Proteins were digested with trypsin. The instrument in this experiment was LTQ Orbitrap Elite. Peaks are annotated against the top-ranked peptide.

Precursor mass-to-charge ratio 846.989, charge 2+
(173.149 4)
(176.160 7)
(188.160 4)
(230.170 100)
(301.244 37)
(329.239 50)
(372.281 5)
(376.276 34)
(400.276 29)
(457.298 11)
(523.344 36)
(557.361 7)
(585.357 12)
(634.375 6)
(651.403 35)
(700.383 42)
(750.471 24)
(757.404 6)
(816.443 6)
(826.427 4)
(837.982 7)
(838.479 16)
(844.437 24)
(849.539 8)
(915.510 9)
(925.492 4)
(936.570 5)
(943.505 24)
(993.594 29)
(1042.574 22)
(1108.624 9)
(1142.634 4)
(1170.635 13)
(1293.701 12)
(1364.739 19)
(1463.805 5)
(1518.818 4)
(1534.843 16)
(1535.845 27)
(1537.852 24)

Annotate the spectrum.
- 376.276: y1 +K[TMT6plex]
- 523.344: y2 +F
- 651.403: y3 +Q
- 750.471: y4 +V
- 849.539: y5 +V
- 936.570: y6 +S
- 993.594: y7 +G
- 1108.624: y8 +D
- 1293.701: y10 +GQ
- 1364.739: y11 +A
- 329.239: b1 +[TMT6plex]-V
- 400.276: b2 +A
- 457.298: b3 +G
- 585.357: b4 +Q
- 700.383: b5 +D
- 757.404: b6 +G
- 844.437: b7 +S
- 943.505: b8 +V
- 1042.574: b9 +V
- 1170.635: b10 +Q
- 634.375: y3-17
- 826.427: b7-18
- 925.492: b8-18
- 301.244: a1
- 372.281: a2
- 557.361: a4
- 816.443: a7
- 915.510: a8
- 1142.634: a10
- 837.982: parent-18^2
- 838.479: parent-17^2
- 230.170: tag ion

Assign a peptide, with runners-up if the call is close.
[TMT6plex]-VAGQDGSVVQFK[TMT6plex] [99%]

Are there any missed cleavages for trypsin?
No missed cleavages.

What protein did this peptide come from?
Small ubiquitin-related modifier 3 (Sumo3, Q5XIF4), residues 21 to 32; it is shared, with other genes numbering 3.